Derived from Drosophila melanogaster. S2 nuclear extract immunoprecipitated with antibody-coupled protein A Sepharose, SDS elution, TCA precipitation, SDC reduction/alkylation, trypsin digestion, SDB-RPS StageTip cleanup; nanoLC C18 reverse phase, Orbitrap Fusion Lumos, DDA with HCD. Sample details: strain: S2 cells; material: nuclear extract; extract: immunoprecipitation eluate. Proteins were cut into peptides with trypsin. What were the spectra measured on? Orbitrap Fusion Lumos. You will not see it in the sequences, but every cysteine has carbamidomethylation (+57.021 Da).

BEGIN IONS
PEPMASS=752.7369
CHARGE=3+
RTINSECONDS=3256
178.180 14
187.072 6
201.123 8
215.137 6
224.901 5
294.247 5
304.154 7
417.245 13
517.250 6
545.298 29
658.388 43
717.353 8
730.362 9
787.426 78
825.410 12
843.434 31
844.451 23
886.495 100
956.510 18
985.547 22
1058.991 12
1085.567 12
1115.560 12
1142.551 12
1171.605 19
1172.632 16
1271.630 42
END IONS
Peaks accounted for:
y2 +ER 304.15
y3 +I 417.25
y4 +Q 545.30
y5 +I 658.39
y6 +E 787.43
y7 +V 886.50
y8 +V 985.55
y10 +GE 1171.61
b6 730.36
b7 +I 843.43
b8 +I 956.51
b9 +E 1085.57
b11 +GE 1271.63
internal EG 187.07
Leading candidate: IKEETEIIEGEVVEIQIER
Confidence in the match: 0.99
Alternatives: n/a
Modifications: none
Chemical formula: C98H166N24O36
Mass error: -0.3 ppm
Share of listed intensity explained: 75%
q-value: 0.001
Protein: RuvB-like helicase 2 (rept, Q9V3K3)
Location: 127-145
Measured neutral mass: 2255.189 Da